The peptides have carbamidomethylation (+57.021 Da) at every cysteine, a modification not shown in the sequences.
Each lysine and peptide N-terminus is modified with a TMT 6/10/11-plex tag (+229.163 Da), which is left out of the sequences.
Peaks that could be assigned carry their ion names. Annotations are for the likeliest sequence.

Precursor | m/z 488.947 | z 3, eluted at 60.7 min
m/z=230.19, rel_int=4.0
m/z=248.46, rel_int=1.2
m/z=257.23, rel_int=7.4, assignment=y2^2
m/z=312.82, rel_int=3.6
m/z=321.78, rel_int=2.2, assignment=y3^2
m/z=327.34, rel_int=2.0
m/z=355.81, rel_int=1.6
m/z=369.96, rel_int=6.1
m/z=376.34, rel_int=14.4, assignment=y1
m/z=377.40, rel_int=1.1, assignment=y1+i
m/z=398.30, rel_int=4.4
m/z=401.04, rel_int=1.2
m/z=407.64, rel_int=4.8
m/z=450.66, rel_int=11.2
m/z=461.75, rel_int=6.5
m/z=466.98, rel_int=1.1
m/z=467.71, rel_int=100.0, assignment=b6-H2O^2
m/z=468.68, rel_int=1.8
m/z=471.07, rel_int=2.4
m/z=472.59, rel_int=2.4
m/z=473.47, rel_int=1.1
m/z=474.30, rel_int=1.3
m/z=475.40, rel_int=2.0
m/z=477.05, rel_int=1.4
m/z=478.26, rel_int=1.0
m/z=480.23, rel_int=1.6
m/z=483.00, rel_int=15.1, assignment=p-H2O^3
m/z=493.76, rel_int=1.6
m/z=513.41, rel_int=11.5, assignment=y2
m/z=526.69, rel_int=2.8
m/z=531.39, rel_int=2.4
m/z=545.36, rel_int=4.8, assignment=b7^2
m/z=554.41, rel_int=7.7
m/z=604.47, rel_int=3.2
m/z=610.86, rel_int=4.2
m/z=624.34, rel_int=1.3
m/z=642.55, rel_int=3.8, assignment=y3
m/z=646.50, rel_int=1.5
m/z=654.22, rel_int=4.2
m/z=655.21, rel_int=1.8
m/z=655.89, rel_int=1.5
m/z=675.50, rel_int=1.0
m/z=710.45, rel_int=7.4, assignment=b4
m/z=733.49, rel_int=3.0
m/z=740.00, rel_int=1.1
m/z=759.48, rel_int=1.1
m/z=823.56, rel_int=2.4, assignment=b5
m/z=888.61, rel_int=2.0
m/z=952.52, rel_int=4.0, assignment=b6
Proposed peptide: LYM(ox)GLEHK
P(correct): 0.95
Mods: oxidation on M3
Monoisotopic mass: 1463.8212 Da
Explained intensity: 63%
Bond coverage: 4 of 7
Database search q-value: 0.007
Residues whose order the peaks leave open: L1-G4

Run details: The biological material was derived from Homo sapiens. Cleavage enzyme: trypsin. Acquired on Orbitrap Fusion Lumos with CID. Fragment m/z values are accurate only to about 0.5.